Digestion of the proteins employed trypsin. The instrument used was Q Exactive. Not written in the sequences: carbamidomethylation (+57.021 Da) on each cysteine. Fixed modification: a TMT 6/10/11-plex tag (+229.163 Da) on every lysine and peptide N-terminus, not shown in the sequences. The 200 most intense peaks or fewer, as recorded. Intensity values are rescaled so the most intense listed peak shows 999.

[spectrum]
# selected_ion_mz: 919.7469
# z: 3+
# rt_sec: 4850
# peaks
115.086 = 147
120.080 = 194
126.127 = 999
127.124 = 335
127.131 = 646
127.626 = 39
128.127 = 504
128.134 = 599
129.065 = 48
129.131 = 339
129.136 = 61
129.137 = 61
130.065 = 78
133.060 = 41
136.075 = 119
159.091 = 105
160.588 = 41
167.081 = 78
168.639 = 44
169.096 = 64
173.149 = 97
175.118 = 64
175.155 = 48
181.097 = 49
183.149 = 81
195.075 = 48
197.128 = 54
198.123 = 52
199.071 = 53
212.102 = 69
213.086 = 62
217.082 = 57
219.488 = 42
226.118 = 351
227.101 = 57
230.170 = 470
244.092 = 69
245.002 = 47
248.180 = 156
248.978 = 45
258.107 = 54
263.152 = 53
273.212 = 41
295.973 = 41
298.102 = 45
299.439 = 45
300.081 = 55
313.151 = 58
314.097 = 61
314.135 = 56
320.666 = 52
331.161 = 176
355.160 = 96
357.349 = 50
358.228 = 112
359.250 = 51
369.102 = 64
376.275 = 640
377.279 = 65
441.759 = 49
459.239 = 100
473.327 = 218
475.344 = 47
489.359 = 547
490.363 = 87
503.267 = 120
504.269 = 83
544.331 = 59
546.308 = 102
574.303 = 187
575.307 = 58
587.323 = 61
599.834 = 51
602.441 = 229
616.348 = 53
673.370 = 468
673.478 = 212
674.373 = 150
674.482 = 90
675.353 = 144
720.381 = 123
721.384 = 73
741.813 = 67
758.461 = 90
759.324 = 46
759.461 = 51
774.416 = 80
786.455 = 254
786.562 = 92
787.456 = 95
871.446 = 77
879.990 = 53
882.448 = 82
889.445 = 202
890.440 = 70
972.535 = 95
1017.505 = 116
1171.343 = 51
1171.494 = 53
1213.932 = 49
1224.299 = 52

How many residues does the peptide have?
Its length is 19 residues.

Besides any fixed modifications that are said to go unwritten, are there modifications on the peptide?
Yes. Present: phosphorylation on S9, phosphorylation on S11 and oxidation on M14.

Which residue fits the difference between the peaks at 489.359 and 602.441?
Taking the difference yields 113.082, in agreement with leucine or isoleucine (L/I), residue mass 113.084.

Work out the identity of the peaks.
126.127 reporter ion | 127.124 reporter ion | 127.131 reporter ion | 128.127 reporter ion | 128.134 reporter ion | 129.131 reporter ion | 129.136 reporter ion | 129.137 reporter ion | 230.170 whole tag | 358.228 b1 | 359.250 y1-NH3 | 376.275 y1 | 377.279 y1 13C | 489.359 y2 | 490.363 y2 13C | 546.308 a3 | 574.303 b3 | 575.307 b3 13C | 602.441 y3 | 673.478 y4 | 674.482 y4 13C | 675.353 b4 | 774.416 b5 | 786.562 y5 | 889.445 b6 | 1017.505 b7

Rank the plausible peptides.
QSETVDQNS(+79.97)DS(+79.97)DEM(+15.99)LAILK [99%]

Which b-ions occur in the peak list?
b1, b3, b4, b5, b6 and b7.

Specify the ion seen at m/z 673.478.
m/z 673.478 is due to y4, that is, the last 4 residues (AILK), charge 1+.